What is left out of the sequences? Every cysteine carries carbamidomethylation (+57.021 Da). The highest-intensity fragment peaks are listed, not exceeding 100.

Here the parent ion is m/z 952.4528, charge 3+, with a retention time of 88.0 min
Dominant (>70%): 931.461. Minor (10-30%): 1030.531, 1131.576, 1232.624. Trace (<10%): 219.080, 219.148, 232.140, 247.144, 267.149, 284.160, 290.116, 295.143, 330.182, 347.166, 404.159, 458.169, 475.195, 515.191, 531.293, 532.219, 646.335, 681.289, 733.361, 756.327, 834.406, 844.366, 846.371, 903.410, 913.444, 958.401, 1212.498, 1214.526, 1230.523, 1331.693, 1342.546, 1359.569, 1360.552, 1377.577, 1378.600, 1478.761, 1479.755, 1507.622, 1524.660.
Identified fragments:
- 232.140: y2
- 347.166: y3
- 646.335: y5
- 733.361: y6
- 834.406: y7
- 931.461: y8
- 1030.531: y9
- 1131.576: y10
- 1232.624: y11
- 1331.693: y12
- 1478.761: y13
- 219.080: b2
- 290.116: b3
- 404.159: b4
- 475.195: b5
- 532.219: b6
- 844.366: b9
- 958.401: b10
- 1230.523: b13
- 1377.577: b14
- 1524.660: b15
- 913.444: y8-H2O
- 458.169: b5-NH3
- 515.191: b6-NH3
- 1212.498: b13-H2O
- 1359.569: b14-H2O
- 1360.552: b14-NH3
- 1507.622: b15-NH3
- 219.148: int(FV-CO)
- 247.144: int(FV)
- 267.149: int(FF-CO)
- 295.143: int(FF)
- 1479.755: y13 M+1
Assignment: SMANAGPNTNGSQFFVTTVPTSWLDGR, 99%
Modified residues: none; Precursor mass error: +0.7 ppm; Organism: Sordaria macrospora; Observed mass: 2854.337 Da; Specificity: one end was not made by the enzyme; Order not fixed by the main ion series: S1-M2, P7-T9, G11-Q13, W23-L24, G26-R27

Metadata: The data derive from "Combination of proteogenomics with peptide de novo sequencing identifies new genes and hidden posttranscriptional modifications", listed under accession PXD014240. Organism(s): Sordaria macrospora. Sample details: strain: R19027 (wild type); genotype: wild type; genome: PRJNA391581; material: mycelium; time: 7 days; medium: BMM liquid medium; method: trypsin digestion, pH 8. Digestion protease: trypsin.